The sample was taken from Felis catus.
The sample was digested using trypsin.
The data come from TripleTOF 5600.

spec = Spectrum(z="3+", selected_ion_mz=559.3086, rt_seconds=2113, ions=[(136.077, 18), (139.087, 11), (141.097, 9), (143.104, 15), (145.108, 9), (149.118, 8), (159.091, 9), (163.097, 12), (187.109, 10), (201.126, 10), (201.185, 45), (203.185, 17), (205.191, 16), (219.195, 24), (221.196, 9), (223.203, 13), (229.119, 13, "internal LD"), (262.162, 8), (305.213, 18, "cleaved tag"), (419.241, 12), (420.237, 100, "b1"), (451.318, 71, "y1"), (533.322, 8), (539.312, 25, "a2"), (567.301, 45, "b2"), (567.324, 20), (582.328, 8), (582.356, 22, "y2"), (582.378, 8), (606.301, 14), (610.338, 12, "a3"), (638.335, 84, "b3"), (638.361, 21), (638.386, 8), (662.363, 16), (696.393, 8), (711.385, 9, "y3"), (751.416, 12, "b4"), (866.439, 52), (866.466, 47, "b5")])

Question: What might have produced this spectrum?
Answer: (+304.21)-DFALDVEMK(+304.21) (confidence 99%)